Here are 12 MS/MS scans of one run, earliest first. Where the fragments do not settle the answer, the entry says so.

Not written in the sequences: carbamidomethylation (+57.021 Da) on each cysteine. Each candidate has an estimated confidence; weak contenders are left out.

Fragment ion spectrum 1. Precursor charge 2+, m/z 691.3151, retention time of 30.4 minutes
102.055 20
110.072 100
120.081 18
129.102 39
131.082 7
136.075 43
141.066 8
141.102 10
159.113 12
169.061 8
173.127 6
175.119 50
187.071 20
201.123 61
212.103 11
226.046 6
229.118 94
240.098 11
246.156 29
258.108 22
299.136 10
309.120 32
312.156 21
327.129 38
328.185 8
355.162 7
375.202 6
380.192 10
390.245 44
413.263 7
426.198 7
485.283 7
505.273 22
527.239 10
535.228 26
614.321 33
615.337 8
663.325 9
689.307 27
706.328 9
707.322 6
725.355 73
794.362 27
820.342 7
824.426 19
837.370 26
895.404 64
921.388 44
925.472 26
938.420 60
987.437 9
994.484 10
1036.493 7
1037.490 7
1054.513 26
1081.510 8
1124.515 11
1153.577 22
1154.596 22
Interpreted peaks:
175.119,y1 +R
246.156,y2 +A
375.202,y3 +E
535.228,y4 +C
706.328,y5 +K[+43.0058]
837.370,y6 +M
938.420,y7 +T
1037.490,y8 +V
1124.515,y9 +S
187.071,b2 +EG
258.108,b3 +A
689.307,y5-NH3
820.342,y6-NH3
921.388,y7-NH3
169.061,b2-H2O
240.098,b3-H2O
327.129,b4-H2O
426.198,b5-H2O
527.239,b6-H2O
102.055,a1
Matches:
1. EGASVTMK[+43.0058]CEAR: 0.90
Formula: C53H92N18O21S2 | Precursor error: +2.2 ppm | Stretches of unproven order: E1-G2

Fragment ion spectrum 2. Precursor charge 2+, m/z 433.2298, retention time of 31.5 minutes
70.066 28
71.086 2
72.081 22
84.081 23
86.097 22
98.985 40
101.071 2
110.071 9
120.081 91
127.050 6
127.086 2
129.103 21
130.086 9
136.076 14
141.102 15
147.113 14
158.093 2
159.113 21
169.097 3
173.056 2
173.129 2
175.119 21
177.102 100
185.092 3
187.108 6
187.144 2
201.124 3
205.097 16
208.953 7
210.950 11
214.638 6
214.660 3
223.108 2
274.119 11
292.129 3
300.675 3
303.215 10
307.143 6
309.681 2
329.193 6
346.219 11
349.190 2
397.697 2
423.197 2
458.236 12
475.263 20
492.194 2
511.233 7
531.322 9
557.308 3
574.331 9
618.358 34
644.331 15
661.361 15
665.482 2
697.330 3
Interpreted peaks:
175.119,y1 +R
346.219,y2 +K[+43.0058]
475.263,y3 +E
574.331,y4 +V
661.361,y5 +S
205.097,b2 +GF
292.129,b3 +S
158.093,y1-NH3
329.193,y2-NH3
458.236,y3-NH3
557.308,y4-NH3
644.331,y5-NH3
274.119,b3-H2O
177.102,a2
159.113,int. SV-CO
169.097,int. SV-H2O
187.108,int. SV
72.081,imm(V)
120.081,imm(F)
Matches:
1. GFSVEK[+43.0058]R: 0.90
Formula: C37H60N12O12 | Precursor error: -0.4 ppm | Protein's organism: Dreissena polymorpha | Stretches of unproven order: G1-F2

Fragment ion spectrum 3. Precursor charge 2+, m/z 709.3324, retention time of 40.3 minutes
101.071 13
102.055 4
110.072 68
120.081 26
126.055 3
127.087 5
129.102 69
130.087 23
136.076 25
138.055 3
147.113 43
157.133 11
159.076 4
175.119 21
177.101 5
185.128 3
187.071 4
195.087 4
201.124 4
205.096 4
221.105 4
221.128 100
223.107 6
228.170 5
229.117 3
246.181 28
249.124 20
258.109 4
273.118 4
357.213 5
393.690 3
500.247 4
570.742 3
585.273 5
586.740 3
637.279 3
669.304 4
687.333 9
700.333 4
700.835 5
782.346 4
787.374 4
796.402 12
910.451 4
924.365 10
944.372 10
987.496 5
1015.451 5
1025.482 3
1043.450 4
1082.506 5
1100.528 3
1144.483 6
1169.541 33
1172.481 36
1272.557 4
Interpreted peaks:
147.113,y1 +K
246.181,y2 +V
1025.482,y9
1082.506,y10 +G
1169.541,y11 +S
585.273,y11^2
249.124,b2 +TF
944.372,b9
1172.481,b11 +VE
129.102,y1-H2O
130.087,y1-NH3
228.170,y2-H2O
357.213,y3-H2O
221.128,a2
1144.483,a11
700.333,prec-H2O^2
201.124,int. VE-CO
229.117,int. VE
102.055,imm(E)
120.081,imm(F)
700.835,prec-H2O^2 iso1
Matches:
1. TFSGDSNVNVEVK with a sodium ion in place of a proton (+21.982 Da); the site is not settled: 0.90

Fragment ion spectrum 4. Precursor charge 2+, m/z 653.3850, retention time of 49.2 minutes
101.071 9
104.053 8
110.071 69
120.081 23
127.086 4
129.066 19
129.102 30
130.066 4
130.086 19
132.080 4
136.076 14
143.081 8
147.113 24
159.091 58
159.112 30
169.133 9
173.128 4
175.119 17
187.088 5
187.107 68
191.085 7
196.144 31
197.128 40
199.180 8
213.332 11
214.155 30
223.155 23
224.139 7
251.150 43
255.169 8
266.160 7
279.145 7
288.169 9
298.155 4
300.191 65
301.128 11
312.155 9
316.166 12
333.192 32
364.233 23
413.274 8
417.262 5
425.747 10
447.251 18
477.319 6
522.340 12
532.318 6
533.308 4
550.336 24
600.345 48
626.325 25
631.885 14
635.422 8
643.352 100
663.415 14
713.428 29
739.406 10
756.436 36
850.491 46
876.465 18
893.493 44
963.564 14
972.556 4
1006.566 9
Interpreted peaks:
175.119,y1 +R
643.352,y5
756.436,y6 +L
893.493,y7 +H
447.251,y7^2
187.107,b2 +SV
300.191,b3 +L
413.274,b4 +I
550.336,b5 +H
663.415,b6 +L
626.325,y5-NH3
739.406,y6-NH3
876.465,y7-NH3
532.318,b5-H2O
159.112,a2
522.340,a5
635.422,a6
223.155,int. IH-CO
251.150,int. IH
364.233,int. LIH
477.319,int. LIHL
110.071,imm(H)
Matches:
1. SVLIHLPEK[+43.0058]AR: 0.90
Formula: C58H100N18O16 | Precursor error: -0.8 ppm | Protein's organism: Dreissena polymorpha | Stretches of unproven order: S1-V2, P7-A10

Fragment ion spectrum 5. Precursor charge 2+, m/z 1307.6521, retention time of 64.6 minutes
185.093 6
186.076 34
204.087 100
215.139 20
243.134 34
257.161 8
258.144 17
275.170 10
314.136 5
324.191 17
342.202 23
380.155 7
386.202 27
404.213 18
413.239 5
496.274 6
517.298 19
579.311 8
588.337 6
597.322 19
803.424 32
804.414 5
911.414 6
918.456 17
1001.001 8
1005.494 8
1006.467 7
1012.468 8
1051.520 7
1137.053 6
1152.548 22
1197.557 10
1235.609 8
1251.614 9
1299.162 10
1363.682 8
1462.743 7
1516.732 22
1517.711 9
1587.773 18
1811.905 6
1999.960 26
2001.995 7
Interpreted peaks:
275.170,y2 +QK
404.213,y3 +E
517.298,y4 +I
588.337,y5 +A
803.424,y7 +NT
918.456,y8 +N[+0.9840]
1005.494,y9 +S
1152.548,y10 +F
1251.614,y11 +V
1516.732,y13 +HQ
1587.773,y14 +A
1999.960,y18
1137.053,y21^2 +ATT
243.134,b2 +EI
342.202,b3 +V
413.239,b4 +A
1235.609,b12
1363.682,b13 +Q
1462.743,b14 +V
257.161,y2-H2O
258.144,y2-NH3
386.202,y3-H2O
324.191,b3-H2O
496.274,b5-H2O
597.322,b6-H2O
215.139,a2
314.136,int. TPD
Matches:
1. EIVATTPDTVAHQVFSN[+0.9840]NTAIEQK: 0.95
Formula: C113H180N30O41 | Precursor error: -1.0 ppm | Stretches of unproven order: E1-I2, P7-V10, N18-T19, Q23-K24

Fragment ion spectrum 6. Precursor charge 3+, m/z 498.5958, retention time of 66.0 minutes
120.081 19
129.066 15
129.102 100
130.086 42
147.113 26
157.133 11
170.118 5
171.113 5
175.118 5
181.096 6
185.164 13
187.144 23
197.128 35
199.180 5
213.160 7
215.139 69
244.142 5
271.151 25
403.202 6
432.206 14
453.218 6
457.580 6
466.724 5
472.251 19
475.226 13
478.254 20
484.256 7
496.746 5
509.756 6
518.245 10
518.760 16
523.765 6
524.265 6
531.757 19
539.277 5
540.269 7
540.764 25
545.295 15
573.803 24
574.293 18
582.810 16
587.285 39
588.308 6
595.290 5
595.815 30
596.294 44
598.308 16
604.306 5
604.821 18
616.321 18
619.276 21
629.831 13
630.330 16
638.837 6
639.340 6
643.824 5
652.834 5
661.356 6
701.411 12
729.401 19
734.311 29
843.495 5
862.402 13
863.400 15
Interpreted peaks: no ion series assigned
Matches: not identified

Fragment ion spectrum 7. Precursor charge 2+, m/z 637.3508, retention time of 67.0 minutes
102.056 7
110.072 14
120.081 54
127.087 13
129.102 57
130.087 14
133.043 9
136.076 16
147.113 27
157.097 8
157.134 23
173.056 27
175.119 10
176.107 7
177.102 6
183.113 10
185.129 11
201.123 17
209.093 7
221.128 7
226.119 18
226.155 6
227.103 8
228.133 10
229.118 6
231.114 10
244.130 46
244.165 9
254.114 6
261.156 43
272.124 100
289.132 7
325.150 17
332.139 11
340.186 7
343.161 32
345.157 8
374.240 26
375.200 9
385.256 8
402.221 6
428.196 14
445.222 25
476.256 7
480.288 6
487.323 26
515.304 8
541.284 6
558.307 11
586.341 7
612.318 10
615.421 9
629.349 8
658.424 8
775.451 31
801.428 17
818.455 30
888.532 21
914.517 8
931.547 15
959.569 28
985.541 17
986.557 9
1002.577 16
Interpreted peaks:
147.113,y1 +K
261.156,y2 +N
374.240,y3 +I
487.323,y4 +L
658.424,y5 +K[+43.0058]
818.455,y6 +C
931.547,y7 +L
1002.577,y8 +A
173.056,b2 +DG
272.124,b3 +V
343.161,b4 +A
129.102,y1-H2O
130.087,y1-NH3
801.428,y6-NH3
914.517,y7-NH3
985.541,y8-NH3
254.114,b3-H2O
325.150,b4-H2O
244.130,a3
157.097,int. GV
157.134,int. AL-CO
185.129,int. AL
228.133,int. IN
332.139,int. CK[+43.0058]
345.157,int. ALC
445.222,int. LCK[+43.0058]
558.307,int. LCK[+43.0058]L
133.043,imm(C(cam))
Matches:
1. DGVALCK[+43.0058]LINK: 0.90
Formula: C54H96N16O17S | Precursor error: +0.8 ppm | Protein's organism: Dreissena polymorpha | Stretches of unproven order: D1-G2

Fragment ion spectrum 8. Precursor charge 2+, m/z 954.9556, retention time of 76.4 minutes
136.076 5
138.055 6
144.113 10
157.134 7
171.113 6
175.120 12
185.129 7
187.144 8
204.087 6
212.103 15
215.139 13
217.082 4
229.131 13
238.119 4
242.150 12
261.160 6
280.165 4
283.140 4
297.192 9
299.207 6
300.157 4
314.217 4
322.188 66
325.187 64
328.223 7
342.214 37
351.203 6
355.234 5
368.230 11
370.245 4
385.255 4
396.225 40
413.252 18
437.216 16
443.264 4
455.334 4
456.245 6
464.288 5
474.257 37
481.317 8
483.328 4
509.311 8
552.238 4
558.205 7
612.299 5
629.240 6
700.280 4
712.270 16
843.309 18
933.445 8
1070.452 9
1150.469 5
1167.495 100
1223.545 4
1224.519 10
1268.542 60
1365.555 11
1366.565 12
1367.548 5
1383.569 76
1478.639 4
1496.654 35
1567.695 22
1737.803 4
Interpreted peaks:
175.120,y1 +R
322.188,y2 +F
437.216,y3 +D
552.238,y4 +D
712.270,y5 +C
843.309,y6 +M
1070.452,y8 +NL
1167.495,y9 +P
1268.542,y10 +T
1383.569,y11 +D
1496.654,y12 +I
1567.695,y13 +A
1737.803,y15 +GL
229.131,b2 +K[+43.0058]G
342.214,b3 +L
413.252,b4 +A
1150.469,y9-NH3
1365.555,y11-H2O
1478.639,y12-H2O
212.103,b2-NH3
325.187,b3-NH3
396.225,b4-NH3
509.311,b5-NH3
144.113,a1
314.217,a3
385.255,a4
157.134,int. LA-CO
171.113,int. GL
185.129,int. LA
217.082,int. DT
242.150,int. GLA
300.157,int. AID
355.234,int. GLAI
1366.565,y11-H2O iso1
Matches:
1. K[+43.0058]GLAIDTPNLMCDDFR: 0.90
Formula: C80H129N23O27S2 | Precursor error: +5.1 ppm | Protein's organism: Dreissena polymorpha | Stretches of unproven order: N9-L10

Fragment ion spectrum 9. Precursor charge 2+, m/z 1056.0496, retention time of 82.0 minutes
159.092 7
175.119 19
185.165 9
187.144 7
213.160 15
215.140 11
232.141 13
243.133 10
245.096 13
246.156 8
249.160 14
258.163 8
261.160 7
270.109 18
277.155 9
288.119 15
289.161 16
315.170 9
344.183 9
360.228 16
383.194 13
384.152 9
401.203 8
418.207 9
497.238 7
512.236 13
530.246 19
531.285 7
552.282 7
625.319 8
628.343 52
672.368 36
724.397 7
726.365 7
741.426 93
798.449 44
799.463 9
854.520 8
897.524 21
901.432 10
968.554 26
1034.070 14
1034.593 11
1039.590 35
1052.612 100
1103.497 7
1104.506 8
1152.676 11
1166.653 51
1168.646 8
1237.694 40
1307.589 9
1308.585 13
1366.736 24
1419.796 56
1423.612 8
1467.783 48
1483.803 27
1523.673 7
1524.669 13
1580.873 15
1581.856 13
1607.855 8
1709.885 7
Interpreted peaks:
175.119,y1 +R
289.161,y2 +N
418.207,y3 +E
531.285,y4 +L
741.426,y6 +PL
1052.612,y9 +PTL
1166.653,y10 +N
1237.694,y11 +A
1366.736,y12 +E
1467.783,y13 +T
1580.873,y14 +L
288.119,b3 +DAT
401.203,b4 +L
530.246,b5 +E
724.397,y6-NH3
1034.593,y9-H2O
270.109,b3-H2O
383.194,b4-H2O
512.236,b5-H2O
625.319,b6-H2O
726.365,b7-H2O
187.144,int. TL-CO
215.140,int. TL
243.133,int. LE
344.183,int. TLE
Matches:
1. DATLELTEANPTLPLLENR picked at isotope +1: 0.90
Formula: C91H152N24O33 | Protein's organism: Dreissena polymorpha | Stretches of unproven order: D1-T3, P11-L13, P14-L15

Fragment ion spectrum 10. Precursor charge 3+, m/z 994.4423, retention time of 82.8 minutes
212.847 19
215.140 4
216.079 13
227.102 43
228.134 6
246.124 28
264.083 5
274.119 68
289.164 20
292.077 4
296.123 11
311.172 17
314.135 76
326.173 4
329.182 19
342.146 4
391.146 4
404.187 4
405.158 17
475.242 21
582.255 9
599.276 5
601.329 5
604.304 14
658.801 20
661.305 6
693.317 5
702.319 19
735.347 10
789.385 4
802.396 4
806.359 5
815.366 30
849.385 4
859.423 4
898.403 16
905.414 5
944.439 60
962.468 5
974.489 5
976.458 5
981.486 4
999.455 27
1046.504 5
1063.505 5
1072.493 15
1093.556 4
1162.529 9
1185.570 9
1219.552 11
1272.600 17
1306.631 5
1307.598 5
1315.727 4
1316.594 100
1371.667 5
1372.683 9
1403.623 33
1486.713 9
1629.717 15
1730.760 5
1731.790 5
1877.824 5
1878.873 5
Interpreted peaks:
475.242,y3 +HYR
661.305,y5 +AD
944.439,y7 +PW
1072.493,y8 +Q
1185.570,y9 +L
1272.600,y10 +S
1371.667,y11 +V
1486.713,y12 +D
1730.760,y14 +DE
1877.824,y15 +F
274.119,b2 +SW
405.158,b3 +M
1403.623,b24^2
735.347,y12-NH3^2
246.124,a2
311.172,int. SLQ-H2O
329.182,int. SLQ
Matches:
1. SWMVN[+0.9840]AADNLFDEDVSLQPWADHYR picked at isotope +1: 0.50
2. SWMVNAADN[+0.9840]LFDEDVSLQPWADHYR picked at isotope +1: 0.35
Protein's organism: Dreissena polymorpha

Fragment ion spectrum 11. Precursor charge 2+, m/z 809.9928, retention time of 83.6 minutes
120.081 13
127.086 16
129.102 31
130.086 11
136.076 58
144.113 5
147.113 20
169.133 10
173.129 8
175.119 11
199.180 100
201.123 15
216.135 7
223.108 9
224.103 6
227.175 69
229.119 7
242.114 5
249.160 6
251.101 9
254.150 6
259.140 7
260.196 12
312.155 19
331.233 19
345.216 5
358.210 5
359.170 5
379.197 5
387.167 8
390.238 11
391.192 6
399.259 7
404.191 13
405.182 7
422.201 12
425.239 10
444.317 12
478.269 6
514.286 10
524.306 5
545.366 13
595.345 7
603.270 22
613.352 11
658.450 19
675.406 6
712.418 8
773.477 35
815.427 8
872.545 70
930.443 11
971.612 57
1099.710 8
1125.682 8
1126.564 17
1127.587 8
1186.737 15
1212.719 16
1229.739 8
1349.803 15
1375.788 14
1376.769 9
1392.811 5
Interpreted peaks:
147.113,y1 +K
260.196,y2 +I
331.233,y3 +A
444.317,y4 +L
545.366,y5 +T
658.450,y6 +L
773.477,y7 +D
872.545,y8 +V
971.612,y9 +V
1229.739,y11 +SK[+43.0058]
1392.811,y12 +Y
227.175,b2 +LI
390.238,b3 +Y
129.102,y1-H2O
130.086,y1-NH3
1125.682,y10-NH3
1212.719,y11-NH3
1375.788,y12-NH3
199.180,a2
201.123,int. DL-CO
223.108,int. YS-CO
229.119,int. DL
251.101,int. YS
259.140,int. SK[+43.0058]
358.210,int. SK[+43.0058]V
399.259,int. LTLA
404.191,int. YSK[+43.0058]-H2O
422.201,int. YSK[+43.0058]
136.076,imm(Y)
Matches:
1. LIYSK[+43.0058]VVDLTLAIK: 0.90
Formula: C76H131N17O21 | Precursor error: +0.3 ppm | Stretches of unproven order: S4-K5

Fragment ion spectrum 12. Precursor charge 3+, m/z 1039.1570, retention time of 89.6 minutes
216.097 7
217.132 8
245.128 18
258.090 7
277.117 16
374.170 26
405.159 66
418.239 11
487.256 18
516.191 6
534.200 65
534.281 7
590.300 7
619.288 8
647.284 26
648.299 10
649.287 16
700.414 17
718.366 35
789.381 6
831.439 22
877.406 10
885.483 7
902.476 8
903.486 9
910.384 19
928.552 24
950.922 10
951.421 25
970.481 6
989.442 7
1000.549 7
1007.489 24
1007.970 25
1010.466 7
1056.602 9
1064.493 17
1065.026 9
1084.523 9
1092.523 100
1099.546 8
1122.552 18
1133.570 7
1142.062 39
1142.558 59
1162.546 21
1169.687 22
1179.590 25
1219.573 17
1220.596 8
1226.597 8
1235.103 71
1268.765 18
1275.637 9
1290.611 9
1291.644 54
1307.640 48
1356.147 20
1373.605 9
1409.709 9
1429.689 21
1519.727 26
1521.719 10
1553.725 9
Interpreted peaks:
590.300,y4
718.366,y6 +GA
831.439,y7 +L
902.476,y8 +A
1122.552,y10 +GY
1179.590,y11 +G
1307.640,y12 +Q
950.922,y18^2
1007.489,y19^2 +L
1092.523,y21^2 +GI
1142.062,y22^2 +V
1235.103,y23^2 +W
1291.644,y24^2 +I
1356.147,y25^2 +E
1429.689,y26^2 +F
258.090,b2 +CP
405.159,b3 +F
534.200,b4 +E
647.284,b5 +I
989.442,b8 +WVG
1162.546,y11-NH3
1290.611,y12-NH3
1226.597,y23-NH3^2
516.191,b4-H2O
1084.523,b9-H2O
619.288,a5
216.097,int. NT
217.132,int. PF-CO
245.128,int. PF
277.117,int. FE
374.170,int. PFE
487.256,int. PFEI
903.486,y8 iso1
1142.558,y22^2 iso1
Matches:
1. CPFEIWVGILGNTSPDQGGYALGAWQTR and a sodium ion in place of a proton (+21.982 Da), position not fixed by the fragments: 0.90
Protein's organism: Dreissena polymorpha

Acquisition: Source species: Dreissena polymorpha. Digest: trypsin. Mass spectrometer used: Q Exactive HF.